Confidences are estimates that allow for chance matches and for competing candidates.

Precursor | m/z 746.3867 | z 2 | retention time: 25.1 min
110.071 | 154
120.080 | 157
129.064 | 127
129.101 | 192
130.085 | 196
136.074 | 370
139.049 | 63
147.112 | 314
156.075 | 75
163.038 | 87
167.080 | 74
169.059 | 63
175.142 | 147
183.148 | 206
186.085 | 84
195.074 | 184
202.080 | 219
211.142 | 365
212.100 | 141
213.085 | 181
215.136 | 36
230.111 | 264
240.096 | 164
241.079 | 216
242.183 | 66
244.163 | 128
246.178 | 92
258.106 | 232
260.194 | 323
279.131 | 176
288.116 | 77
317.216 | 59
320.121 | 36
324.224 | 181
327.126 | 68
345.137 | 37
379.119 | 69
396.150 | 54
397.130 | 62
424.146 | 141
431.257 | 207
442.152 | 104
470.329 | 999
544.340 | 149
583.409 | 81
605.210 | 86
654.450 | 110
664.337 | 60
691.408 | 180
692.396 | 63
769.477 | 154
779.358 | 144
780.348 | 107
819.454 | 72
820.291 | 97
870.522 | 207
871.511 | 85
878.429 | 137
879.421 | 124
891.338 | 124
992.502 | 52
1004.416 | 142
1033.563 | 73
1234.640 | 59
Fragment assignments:
ion	m/z
y(1)-H2O	129.10
y(1)-NH3	130.09
imm(Y)	136.07
y(1)	147.11
int. LP-CO	183.15
int. SN	202.08
int. LP	211.14
a(2)	230.11
b(2)-H2O	240.10
b(2)-NH3	241.08
y(2)-H2O	242.18
b(2)	258.11
y(2)	260.19
int. TDA	288.12
int. LPL	324.22
b(3)-H2O	327.13
b(3)	345.14
b(4)-NH3	442.15
y(4)	470.33
y(5)	583.41
b(5)-NH3	605.21
y(6)	654.45
y(7)	769.48
y(8)	870.52
b(8)-H2O	891.34
b(9)-H2O	1004.42
Leading candidate: QESNYTDALPLLK
Match confidence: confident, 99%
Precursor mass error: -1.9 ppm | Share of listed intensity explained: 58% | Cleavages seen: 9 of 12 | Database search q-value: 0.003 | Cleavage: one end was not made by the enzyme | Order not shown by the fragments: Q1-E2, N4-Y5, P10-L11

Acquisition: The enzyme used for digestion was trypsin. Fragmentation | HCD.